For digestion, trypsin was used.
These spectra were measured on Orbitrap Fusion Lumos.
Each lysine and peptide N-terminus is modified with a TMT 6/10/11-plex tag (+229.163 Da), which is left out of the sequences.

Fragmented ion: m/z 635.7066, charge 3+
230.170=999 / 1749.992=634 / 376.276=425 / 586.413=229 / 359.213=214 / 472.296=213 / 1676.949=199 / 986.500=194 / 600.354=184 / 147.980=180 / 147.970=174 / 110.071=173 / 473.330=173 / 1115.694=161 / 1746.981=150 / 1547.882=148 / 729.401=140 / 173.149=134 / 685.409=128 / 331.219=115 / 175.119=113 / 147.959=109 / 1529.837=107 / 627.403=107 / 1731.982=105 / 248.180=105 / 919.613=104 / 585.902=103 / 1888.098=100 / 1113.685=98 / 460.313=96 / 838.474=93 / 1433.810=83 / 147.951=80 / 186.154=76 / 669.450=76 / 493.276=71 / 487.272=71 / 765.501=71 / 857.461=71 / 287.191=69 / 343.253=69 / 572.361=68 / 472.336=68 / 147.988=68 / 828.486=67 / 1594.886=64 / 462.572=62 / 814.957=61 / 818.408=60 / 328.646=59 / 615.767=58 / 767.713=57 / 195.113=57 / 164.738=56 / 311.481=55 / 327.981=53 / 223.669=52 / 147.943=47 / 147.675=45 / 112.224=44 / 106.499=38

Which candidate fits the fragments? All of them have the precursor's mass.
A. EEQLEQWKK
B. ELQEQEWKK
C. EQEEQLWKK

B = ELQEQEWKK. The number of matched b and y ions is 7 for A, 11 for B and 7 for C.

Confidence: 0.99
Fragment matches:
* 230.170 = cleaved tag
* 331.219 = a(1)
* 359.213 = b(1)
* 376.276 = y(1)
* 460.313 = y(3)²⁺
* 472.296 = b(2)
* 572.361 = a(3)
* 600.354 = b(3)
* 729.401 = b(4)
* 857.461 = b(5)
* 919.613 = y(3)
* 986.500 = b(6)
* 1433.810 = y(7)
* 1529.837 = b(8)